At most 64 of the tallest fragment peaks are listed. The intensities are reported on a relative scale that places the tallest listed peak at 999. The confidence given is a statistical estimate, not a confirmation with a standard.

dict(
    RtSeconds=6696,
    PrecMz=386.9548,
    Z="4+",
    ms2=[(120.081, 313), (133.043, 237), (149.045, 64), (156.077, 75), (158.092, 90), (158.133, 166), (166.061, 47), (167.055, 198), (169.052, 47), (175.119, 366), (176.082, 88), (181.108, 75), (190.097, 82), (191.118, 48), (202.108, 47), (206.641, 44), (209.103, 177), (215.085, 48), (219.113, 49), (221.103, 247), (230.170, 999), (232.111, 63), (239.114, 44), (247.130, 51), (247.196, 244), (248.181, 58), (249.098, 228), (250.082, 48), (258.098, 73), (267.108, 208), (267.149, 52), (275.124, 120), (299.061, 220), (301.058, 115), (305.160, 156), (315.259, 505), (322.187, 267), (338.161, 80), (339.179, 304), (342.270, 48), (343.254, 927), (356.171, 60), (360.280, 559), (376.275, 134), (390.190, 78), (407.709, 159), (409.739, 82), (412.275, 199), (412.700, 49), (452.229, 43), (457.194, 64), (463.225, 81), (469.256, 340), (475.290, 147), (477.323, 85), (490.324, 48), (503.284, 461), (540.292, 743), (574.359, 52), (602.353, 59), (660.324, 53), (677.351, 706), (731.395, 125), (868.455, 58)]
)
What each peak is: 175.119 y1 +R, 322.187 y2 +F, 469.256 y3 +F, 540.292 y4 +A, 677.351 y5 +H, 339.179 y5^2, 407.709 y6^2 +H, 343.254 b1 +[TMT6plex]-I, 503.284 b2 +C[Carbamidomethyl], 602.353 b3 +V, 731.395 b4 +E, 868.455 b5 +H, 158.092 y1-17, 305.160 y2-17, 452.229 y3-17, 660.324 y5-17, 463.225 y7-18^2, 315.259 a1, 475.290 a2, 574.359 a3, 181.108 HA-28 internal, 191.118 AF-28 internal, 209.103 HA internal, 219.113 AF internal, 239.114 EH-28 internal, 247.130 HH-28 internal, 249.098 EH-18 internal, 267.108 EH internal, 275.124 HH internal, 356.171 HAF internal, 120.081 Imm-F, 133.043 Imm-C(cam), 230.170 cleaved tag
Rank 1: [TMT6plex]-IC[Carbamidomethyl]VEHHAFFR (prob. 99%)
Molecular formula: C68[13C]4H106N19[15N]O16S | Theoretical neutral mass: 1543.7921 Da | Precursor error: -1.3 ppm | Intensity explained: 71% | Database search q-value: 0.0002 | Protein's organism: Homo sapiens

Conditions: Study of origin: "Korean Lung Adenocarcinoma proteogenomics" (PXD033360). Species of origin: Homo sapiens. Experimental condition: material: lung tissue; clinical group: never-smoker lung adenocarcinoma without EGFR or ALK alteration; extract: tryptic peptides, high-pH reversed-phase fraction, global proteome; fraction: 9. The proteins were cleaved with trypsin. Mass spectrometer Q Exactive, fragmentation HCD.